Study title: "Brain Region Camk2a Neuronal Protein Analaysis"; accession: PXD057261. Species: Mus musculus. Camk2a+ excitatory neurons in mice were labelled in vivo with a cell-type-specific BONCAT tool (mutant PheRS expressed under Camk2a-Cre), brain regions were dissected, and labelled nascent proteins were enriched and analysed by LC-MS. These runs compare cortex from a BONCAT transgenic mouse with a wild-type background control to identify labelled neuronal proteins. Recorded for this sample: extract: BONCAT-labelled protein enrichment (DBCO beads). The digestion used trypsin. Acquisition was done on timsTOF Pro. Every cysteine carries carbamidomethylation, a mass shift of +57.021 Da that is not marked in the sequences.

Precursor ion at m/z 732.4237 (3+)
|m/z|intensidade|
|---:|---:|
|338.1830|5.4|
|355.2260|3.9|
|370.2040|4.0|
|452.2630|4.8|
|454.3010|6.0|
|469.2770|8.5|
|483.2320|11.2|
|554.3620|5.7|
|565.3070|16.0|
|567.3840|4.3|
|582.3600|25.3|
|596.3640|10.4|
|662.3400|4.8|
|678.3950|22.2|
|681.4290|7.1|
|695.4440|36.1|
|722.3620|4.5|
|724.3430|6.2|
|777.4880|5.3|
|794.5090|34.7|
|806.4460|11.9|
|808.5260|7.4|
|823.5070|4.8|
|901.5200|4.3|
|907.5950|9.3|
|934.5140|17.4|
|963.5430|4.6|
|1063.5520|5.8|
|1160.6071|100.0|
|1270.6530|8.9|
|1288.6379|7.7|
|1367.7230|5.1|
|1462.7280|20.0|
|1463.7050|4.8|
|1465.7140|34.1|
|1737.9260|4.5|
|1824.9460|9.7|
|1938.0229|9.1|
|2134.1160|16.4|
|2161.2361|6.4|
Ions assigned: y2+ +YR at 338.18, y4+ +NI at 565.31, y5+ +L at 678.40, y6+ +Q at 806.45, y7+ +Q at 934.51, y8+ +E at 1063.55, y9+ +P at 1160.61, b4+ at 469.28, b5+ +L at 582.36, b6+ +L at 695.44, b7+ +V at 794.51, b8+ +L at 907.60, y10-H2O+ at 1270.65, b7-NH3+ at 777.49, a5+ at 554.36, internal-QLLV at 454.30
Candidate: VLQQLLVLQPEQQLNIYR - almost certain
PTMs: none; Elemental formula: C100H167N27O28; Precursor error: +0.9 ppm; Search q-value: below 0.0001; Protein match: Phosphatidate cytidylyltransferase 1 (Cds1, P98191); Neutral mass: 2194.249 Da; Stretches of unproven order: V1-Q4, N15-I16, Y17-R18